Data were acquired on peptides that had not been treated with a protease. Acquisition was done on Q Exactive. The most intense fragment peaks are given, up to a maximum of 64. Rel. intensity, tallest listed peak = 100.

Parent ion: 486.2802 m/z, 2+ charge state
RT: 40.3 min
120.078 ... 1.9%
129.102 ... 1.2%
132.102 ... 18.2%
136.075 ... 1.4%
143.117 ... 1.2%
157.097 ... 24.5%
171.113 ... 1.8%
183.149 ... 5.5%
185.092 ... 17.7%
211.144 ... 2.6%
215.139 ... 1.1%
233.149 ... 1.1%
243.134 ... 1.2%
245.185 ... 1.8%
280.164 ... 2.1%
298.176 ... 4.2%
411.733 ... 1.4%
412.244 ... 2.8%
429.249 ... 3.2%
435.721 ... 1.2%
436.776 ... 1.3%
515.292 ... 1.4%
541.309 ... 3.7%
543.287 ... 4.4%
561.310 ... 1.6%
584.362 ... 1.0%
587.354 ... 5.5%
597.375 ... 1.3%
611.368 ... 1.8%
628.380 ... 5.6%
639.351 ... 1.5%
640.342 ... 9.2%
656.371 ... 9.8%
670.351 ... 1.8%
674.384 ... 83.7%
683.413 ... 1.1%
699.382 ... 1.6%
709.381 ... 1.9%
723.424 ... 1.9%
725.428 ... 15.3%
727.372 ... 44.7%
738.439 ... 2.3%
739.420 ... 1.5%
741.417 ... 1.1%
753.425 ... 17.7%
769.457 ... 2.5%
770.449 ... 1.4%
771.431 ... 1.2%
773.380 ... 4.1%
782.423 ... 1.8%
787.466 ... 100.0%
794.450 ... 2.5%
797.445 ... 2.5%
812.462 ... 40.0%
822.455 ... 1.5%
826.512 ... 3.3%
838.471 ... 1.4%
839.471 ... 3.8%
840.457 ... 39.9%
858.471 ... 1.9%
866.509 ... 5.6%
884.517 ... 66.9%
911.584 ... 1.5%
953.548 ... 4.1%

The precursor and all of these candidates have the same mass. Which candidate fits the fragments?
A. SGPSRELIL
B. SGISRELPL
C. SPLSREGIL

Answer: C, SPLSREGIL. b and y ions that find a matching peak: 5 for A, 3 for B and 12 for C.

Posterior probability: 99%
Interpreted peaks:
132.102 → y1
245.185 → y2
587.354 → y5
674.384 → y6
787.466 → y7
884.517 → y8
185.092 → b2
298.176 → b3
541.309 → b5
670.351 → b6
727.372 → b7
840.457 → b8
656.371 → y6-H2O
769.457 → y7-H2O
866.509 → y8-H2O
280.164 → b3-H2O
157.097 → a2
699.382 → a7
812.462 → a8
143.117 → GI-CO internal
171.113 → GI internal
183.149 → PL-CO internal
211.144 → PL internal
640.342 → PLSREG internal